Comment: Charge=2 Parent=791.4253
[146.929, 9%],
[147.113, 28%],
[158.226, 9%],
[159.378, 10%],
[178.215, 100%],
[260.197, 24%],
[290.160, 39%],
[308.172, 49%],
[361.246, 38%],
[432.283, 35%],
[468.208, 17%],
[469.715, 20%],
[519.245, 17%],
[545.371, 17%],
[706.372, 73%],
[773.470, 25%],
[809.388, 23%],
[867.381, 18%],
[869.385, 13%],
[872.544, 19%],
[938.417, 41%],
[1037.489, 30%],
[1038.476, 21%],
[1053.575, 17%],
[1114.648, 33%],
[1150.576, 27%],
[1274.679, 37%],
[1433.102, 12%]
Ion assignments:
mz,ion
147.113,y1
260.197,y2
361.246,y3
432.283,y4
545.371,y5
773.470,y7
872.544,y8
1114.648,y10
1274.679,y11
706.372,y12++
308.172,b3
468.208,b4
938.417,b8
469.715,b8++
1037.489,b9
519.245,b9++
1150.576,b10
290.160,b3-H2O
Assignment: GIHC[+57.0215]NQVEVIATLK (0.99)
PTMs: carbamidomethylation on C4
Chemical formula: C68H116N20O21S
Calculated monoisotopic mass: 1580.8345 Da
Error: +1.0 ppm
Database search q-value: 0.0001
Protein: C-X-C motif chemokine (EGK_15792, A0A8J8XGV7)
Location: 86-99
Organism: Macaca mulatta
Order not shown by the fragments: G1-I2, N5-Q6

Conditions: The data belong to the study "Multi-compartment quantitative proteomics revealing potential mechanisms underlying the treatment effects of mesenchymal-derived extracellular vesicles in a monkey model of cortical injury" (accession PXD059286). The sample was taken from Macaca mulatta. Sample details: material: depleted plasma; health: cortical injury of primary motor cortex; time: 14 days after injury (before second infusion). Proteolysis was carried out with trypsin. Instrument and fragmentation method: Orbitrap Fusion Lumos, HCD.